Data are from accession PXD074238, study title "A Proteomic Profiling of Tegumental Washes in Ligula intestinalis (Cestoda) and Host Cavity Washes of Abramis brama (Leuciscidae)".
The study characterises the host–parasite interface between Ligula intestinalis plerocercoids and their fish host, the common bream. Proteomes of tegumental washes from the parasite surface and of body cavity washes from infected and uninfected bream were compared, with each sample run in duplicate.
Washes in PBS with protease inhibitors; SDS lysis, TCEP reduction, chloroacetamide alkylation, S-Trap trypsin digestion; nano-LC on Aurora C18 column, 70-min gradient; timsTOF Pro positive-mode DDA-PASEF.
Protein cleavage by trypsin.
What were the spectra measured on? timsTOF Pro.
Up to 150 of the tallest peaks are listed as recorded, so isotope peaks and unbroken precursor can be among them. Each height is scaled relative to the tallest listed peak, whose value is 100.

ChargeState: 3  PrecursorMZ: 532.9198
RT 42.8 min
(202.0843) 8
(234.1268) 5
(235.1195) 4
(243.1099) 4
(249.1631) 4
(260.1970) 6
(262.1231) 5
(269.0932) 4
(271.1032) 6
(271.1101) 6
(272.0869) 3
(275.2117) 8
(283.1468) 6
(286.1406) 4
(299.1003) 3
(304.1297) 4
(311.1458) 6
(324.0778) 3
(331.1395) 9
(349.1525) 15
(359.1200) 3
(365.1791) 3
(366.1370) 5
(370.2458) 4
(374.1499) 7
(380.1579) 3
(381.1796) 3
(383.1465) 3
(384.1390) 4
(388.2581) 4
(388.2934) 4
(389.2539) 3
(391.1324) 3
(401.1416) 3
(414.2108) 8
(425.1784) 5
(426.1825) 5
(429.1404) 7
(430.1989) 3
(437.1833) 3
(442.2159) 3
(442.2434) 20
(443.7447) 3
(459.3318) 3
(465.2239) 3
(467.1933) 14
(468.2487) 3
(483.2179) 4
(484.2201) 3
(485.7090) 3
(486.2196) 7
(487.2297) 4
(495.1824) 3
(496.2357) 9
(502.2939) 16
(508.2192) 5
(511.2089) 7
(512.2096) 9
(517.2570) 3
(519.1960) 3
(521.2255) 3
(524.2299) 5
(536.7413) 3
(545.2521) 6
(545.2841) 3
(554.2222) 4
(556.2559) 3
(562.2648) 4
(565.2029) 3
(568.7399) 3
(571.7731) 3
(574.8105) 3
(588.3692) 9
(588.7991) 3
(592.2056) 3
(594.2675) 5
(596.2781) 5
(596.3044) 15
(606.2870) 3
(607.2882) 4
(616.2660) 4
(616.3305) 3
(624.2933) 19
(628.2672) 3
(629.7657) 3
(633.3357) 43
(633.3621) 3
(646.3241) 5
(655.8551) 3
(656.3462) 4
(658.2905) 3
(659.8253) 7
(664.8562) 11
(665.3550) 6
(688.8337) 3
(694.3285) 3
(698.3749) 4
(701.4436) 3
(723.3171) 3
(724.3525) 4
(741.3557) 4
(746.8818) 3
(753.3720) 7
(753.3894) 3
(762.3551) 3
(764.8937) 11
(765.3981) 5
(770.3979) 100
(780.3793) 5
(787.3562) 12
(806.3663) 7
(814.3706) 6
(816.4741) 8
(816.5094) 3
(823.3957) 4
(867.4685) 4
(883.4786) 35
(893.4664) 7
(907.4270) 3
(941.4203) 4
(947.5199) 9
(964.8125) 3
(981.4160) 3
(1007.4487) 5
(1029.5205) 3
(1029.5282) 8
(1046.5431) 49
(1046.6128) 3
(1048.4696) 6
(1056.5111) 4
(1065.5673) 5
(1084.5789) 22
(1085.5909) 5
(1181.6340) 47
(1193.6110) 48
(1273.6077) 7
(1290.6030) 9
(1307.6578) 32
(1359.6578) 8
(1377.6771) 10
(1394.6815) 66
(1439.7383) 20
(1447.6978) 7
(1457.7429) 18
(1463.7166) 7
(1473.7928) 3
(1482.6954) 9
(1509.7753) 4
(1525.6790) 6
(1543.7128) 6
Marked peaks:
y2 +LK: 260.20
y3 +Q: 388.26
y4 +N: 502.29
y5 +M: 633.34
y6 +H: 770.40
y7 +L: 883.48
y7++: 442.24
y8 +Y: 1046.54
y9 +F: 1193.61
y10 +N: 1307.66
y11 +S: 1394.68
y12++ +S: 741.36
y3-H2O: 370.25
y6-NH3: 753.37
y8-NH3: 1029.53
y9-NH3++: 588.80
y11-NH3: 1377.68
y11-H2O++: 688.83
y12-H2O: 1463.72
b3-H2O: 272.09
int(NQ): 243.11
int(SNF-H2O): 331.14
int(SNF): 349.15
int(MNQ): 374.15
int(HMN): 383.15
int(YLH): 414.21
int(NFY): 425.18
int(MNQL): 487.23
int(LHMN): 496.24
int(HMNQ): 511.21
int(SNFY): 512.21
int(YLHM): 545.25
Match: DSSNFYLHMNQLK
Certainty: 99%
Theoretical neutral mass: 1595.7402 Da | Bond coverage: 11 of 12